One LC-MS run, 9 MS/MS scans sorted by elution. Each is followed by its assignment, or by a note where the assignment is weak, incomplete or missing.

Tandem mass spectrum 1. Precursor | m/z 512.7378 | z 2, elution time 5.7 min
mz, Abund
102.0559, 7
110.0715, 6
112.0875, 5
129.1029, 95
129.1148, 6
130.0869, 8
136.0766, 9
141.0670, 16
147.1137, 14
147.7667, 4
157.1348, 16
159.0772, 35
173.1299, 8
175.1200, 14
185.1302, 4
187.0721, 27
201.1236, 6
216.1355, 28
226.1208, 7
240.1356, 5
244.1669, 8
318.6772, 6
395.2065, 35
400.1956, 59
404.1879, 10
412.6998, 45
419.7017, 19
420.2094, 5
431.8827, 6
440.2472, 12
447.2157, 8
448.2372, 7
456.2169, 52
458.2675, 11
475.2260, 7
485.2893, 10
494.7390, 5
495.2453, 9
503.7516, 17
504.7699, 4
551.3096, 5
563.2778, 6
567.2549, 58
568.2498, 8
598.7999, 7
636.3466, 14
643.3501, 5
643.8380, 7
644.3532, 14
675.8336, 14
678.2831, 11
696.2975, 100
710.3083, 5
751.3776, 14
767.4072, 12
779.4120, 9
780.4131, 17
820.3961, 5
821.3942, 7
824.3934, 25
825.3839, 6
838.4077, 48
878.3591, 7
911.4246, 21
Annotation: 129.1029 -> y(1)-H2O | 838.4077 -> y(7) | 159.0772 -> a(2) | 187.0721 -> b(2) | 419.7017 -> y(7)++ | 636.3466 -> y(5) | 751.3776 -> y(6) | 147.1137 -> y(1) | 130.0869 -> y(1)-NH3 | 102.0559 -> immonium E | 475.2260 -> y(8)-H2O++ | 878.3591 -> b(8) | 821.3942 -> y(7)-NH3 | 129.1148 -> immonium R | 318.6772 -> y(5)++ | 820.3961 -> y(7)-H2O | 112.0875 -> immonium R-NH3
Suggested sequence: GESDGRFEK
Estimated confidence: 0.55

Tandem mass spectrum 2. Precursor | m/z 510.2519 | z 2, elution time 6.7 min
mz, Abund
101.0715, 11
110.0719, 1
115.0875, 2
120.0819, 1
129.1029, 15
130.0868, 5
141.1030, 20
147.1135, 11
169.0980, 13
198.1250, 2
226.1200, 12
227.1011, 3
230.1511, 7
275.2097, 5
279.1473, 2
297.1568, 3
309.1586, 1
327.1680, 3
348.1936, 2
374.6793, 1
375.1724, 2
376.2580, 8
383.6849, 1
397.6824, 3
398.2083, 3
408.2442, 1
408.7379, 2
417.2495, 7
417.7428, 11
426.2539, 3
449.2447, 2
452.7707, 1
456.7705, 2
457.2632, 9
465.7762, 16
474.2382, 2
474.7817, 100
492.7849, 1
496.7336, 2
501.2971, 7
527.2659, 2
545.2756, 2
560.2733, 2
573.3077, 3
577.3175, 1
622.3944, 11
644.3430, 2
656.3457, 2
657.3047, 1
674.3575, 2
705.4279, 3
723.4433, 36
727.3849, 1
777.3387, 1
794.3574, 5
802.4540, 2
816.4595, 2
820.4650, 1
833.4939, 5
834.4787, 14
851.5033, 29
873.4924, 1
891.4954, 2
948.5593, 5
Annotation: no ion series assigned
Suggested sequence: no peptide assigned
Seems to contain ions of: APQTFVTKK/2 at m/z 510.30, with 147.1135 -> y(1) | 169.0980 -> b(2) | 275.2097 -> y(2) | 297.1568 -> b(3) | 376.2580 -> y(3) | 545.2756 -> b(5) | 622.3944 -> y(5) | 644.3430 -> b(6) | 723.4433 -> y(6) | 851.5033 -> y(7)

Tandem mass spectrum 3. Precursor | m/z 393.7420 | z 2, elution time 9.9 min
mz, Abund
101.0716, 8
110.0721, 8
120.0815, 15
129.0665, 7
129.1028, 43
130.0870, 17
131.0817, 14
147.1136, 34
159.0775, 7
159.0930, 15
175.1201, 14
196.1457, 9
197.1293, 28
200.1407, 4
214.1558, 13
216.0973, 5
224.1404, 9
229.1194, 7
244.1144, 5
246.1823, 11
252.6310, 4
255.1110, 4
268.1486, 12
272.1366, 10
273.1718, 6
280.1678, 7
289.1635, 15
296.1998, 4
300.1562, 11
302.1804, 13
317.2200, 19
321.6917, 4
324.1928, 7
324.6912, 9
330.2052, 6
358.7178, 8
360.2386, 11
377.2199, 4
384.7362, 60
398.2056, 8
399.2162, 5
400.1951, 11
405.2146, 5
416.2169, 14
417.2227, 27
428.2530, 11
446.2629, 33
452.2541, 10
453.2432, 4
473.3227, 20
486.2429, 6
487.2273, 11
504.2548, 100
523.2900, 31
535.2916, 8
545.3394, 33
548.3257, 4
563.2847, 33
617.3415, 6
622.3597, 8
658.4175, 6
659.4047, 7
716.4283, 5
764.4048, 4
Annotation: 384.7362 -> precursor-H2O++ | 129.1028 -> y(1)-H2O | 147.1136 -> y(1) | 446.2629 -> y(4) | 523.2900 -> b(5)-H2O | 317.2200 -> y(3) | 130.0870 -> y(1)-NH3 | 214.1558 -> a(2) | 428.2530 -> y(4)-H2O | 300.1562 -> int VEA | 246.1823 -> y(2) | 452.2541 -> b(4)-H2O | 224.1404 -> b(2)-H2O | 101.0716 -> a(1) | 622.3597 -> b(6)-H2O | 324.1928 -> b(3)-NH3 | 658.4175 -> y(6) | 273.1718 -> y(5)++
Suggested sequence: QLVEAVK
Estimated confidence: 0.90
Not ruled out: QIVEAVK, 0.05
Theoretical neutral mass: 785.4647 Da
Probable second peptide in the scan: AGWLGRK/2 at m/z 394.23, with 129.0665 -> b(2) | 360.2386 -> y(3) | 473.3227 -> y(4) | 659.4047 -> y(5) | 716.4283 -> y(6)

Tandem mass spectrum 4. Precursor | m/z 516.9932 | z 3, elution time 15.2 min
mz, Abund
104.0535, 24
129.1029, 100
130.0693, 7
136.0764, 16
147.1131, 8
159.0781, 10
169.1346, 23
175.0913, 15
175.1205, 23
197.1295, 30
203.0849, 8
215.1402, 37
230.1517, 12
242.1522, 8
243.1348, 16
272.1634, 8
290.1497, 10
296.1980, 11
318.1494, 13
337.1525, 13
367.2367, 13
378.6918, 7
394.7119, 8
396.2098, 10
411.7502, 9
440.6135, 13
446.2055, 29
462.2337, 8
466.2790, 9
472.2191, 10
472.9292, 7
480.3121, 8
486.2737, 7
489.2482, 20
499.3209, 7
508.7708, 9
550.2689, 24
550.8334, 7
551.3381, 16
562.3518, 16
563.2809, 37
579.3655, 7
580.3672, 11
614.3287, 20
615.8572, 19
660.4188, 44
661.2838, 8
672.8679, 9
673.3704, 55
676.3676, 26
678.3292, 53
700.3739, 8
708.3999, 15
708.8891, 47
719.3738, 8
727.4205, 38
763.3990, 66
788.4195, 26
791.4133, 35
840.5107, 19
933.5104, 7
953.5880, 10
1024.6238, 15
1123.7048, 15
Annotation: no ion series assigned
Suggested sequence: no confident match

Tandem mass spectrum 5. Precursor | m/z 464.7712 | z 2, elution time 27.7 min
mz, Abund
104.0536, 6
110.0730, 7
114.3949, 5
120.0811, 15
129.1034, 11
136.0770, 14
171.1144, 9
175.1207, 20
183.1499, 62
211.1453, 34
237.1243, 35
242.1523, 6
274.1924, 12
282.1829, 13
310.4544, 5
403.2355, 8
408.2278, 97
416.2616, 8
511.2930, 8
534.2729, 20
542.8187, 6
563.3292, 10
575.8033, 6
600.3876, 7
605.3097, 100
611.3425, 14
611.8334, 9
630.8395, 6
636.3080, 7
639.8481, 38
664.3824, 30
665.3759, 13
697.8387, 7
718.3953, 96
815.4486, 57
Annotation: 605.3097 -> y(5) | 408.2278 -> y(7)++ | 718.3953 -> y(6) | 183.1499 -> a(2) | 815.4486 -> y(7) | 211.1453 -> b(2) | 175.1207 -> y(1) | 120.0811 -> immonium F | 665.3759 -> b(6)-H2O
Suggested sequence: LPLDFPAR
Estimated confidence: 0.70

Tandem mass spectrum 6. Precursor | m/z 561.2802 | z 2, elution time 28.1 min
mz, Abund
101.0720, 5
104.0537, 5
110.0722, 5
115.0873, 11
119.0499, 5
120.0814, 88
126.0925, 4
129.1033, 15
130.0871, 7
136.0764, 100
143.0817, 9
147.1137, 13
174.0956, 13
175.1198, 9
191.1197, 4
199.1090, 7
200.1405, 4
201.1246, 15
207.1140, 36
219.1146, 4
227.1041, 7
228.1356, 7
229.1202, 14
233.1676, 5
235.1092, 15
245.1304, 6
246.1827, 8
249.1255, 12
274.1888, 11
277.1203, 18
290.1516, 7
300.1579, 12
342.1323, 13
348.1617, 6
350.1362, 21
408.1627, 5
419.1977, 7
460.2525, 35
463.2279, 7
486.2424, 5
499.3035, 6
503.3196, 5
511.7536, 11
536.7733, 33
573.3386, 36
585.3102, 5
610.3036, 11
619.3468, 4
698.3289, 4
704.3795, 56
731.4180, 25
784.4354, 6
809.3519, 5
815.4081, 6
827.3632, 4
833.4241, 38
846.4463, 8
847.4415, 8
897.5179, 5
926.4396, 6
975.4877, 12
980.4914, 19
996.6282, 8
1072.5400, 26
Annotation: no ion series assigned
Suggested sequence: no peptide assigned
Seems to contain ions of: AAFEMIGEVR/2 at m/z 561.79, with 143.0817 -> b(2) | 175.1198 -> y(1) | 274.1888 -> y(2) | 290.1516 -> b(3) | 460.2525 -> y(4) | 573.3386 -> y(5) | 704.3795 -> y(6) | 833.4241 -> y(7) | 980.4914 -> y(8)

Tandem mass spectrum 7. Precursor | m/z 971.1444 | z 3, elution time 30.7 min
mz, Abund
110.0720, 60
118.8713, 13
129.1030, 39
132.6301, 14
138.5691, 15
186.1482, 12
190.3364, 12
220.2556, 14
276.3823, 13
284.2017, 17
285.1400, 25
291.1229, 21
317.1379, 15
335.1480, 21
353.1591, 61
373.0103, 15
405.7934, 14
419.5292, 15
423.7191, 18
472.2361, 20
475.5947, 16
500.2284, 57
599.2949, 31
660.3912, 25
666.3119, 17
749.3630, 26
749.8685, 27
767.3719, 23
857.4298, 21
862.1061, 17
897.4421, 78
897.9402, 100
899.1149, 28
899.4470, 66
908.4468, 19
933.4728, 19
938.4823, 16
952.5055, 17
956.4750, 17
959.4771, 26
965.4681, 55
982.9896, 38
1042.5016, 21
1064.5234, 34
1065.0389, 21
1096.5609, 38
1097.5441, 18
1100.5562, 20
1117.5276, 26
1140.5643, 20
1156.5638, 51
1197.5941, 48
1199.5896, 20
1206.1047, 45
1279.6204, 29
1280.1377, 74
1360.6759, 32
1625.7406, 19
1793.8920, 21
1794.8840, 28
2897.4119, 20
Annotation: no ion series assigned
Suggested sequence: unknown

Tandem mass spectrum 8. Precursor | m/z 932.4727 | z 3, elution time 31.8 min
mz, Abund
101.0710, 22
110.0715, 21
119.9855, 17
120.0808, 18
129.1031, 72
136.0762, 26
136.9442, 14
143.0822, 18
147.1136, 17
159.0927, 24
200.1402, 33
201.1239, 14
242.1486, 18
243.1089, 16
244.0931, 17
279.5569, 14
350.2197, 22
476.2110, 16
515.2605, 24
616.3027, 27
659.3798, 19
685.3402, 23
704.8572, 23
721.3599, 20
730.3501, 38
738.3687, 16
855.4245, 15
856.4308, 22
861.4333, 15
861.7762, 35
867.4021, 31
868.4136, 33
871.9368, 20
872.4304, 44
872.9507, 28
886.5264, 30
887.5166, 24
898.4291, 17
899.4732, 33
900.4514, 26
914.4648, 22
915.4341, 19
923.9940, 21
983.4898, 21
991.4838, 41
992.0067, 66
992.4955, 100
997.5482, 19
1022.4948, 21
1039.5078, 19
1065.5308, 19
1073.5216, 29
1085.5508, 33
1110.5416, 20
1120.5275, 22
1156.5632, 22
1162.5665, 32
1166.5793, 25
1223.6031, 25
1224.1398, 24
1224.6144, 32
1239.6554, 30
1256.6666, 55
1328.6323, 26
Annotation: no ion series assigned
Suggested sequence: no reliable match
Seems to contain ions of: AAVNEQTYKDFLAKYPSYQVALDQLHNTPENR/4 at m/z 931.72, with 143.0822 -> b(2) | 242.1486 -> b(3) | 515.2605 -> y(4) | 616.3027 -> y(5) | 730.3501 -> y(6) | 867.4021 -> y(7) | 1120.5275 -> b(10)

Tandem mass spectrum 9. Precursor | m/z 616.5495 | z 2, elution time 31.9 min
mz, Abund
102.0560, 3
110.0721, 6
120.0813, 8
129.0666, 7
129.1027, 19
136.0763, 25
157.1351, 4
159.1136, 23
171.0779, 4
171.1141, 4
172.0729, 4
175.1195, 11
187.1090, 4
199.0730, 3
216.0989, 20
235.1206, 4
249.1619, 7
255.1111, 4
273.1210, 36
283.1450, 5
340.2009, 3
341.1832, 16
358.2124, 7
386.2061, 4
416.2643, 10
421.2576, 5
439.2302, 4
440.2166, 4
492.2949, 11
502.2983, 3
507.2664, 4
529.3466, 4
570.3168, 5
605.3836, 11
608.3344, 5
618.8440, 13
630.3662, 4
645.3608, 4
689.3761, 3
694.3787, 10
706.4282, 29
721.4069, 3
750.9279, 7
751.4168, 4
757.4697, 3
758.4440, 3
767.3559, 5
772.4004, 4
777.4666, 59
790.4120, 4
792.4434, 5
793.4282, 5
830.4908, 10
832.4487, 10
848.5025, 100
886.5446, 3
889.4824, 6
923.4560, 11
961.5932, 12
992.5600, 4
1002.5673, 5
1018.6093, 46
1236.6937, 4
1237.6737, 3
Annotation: no ion series assigned
Suggested sequence: not identified
Seems to contain ions of: TNGLAATLAFVR/2 at m/z 617.35, with 175.1195 -> y(1) | 216.0989 -> b(2) | 273.1210 -> b(3) | 386.2061 -> b(4) | 421.2576 -> y(3) | 492.2949 -> y(4) | 706.4282 -> y(6) | 777.4666 -> y(7) | 848.5025 -> y(8) | 1018.6093 -> y(10)

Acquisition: Biological source: Acididesulfobacillus acetoxydans. Conditions of this sample: strain: DSM 29876; material: cells; medium: anoxic basal medium with glycerol and yeast extract; time: mid-exponential phase; treatment: nitrate as electron acceptor (20 mM nitrate). The enzyme used for digestion was trypsin. Instrument: Orbitrap Exploris 480, HCD.